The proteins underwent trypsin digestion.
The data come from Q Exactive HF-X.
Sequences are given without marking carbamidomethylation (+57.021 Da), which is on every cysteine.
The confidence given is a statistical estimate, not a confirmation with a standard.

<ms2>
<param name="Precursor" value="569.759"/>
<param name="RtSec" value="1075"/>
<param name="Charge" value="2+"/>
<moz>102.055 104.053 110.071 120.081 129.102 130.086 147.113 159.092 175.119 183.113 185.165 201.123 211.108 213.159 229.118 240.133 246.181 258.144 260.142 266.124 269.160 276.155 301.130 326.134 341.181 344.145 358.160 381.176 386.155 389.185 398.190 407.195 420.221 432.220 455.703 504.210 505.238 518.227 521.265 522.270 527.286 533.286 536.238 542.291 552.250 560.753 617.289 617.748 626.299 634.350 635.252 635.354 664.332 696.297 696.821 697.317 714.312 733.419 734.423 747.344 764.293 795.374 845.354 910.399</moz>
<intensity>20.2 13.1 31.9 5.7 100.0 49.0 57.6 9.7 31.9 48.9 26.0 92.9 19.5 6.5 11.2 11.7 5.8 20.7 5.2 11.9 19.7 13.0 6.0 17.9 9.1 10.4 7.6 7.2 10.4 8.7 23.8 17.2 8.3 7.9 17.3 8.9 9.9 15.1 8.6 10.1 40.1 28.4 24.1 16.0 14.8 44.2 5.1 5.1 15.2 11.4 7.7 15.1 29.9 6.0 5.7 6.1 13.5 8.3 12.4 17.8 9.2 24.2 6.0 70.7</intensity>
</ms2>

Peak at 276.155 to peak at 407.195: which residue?
Subtraction gives 131.040, which matches the residue mass of methionine (M) (131.040).

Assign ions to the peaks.
147.113 is y1 +K, 276.155 is y2 +E, 407.195 is y3 +M, 536.238 is y4 +E, 664.332 is y5 +K, 795.374 is y6 +M, 398.190 is y6++, 910.399 is y7 +D, 455.703 is y7++, 505.238 is y8++ +V, 229.118 is b2 +EV, 344.145 is b3 +D, 129.102 is y1-H2O, 130.086 is y1-NH3, 258.144 is y2-H2O, 389.185 is y3-H2O, 518.227 is y4-H2O, 211.108 is b2-H2O, 326.134 is b3-H2O, 714.312 is b6-H2O, 845.354 is b7-H2O, 102.055 is a1, 201.123 is a2, 560.753 is precursor-H2O++, 260.142 is int(MK), 504.210 is int(DMKE), 104.053 is immonium M

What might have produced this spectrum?
EVDMKEMEK
Assignment confidence: 99%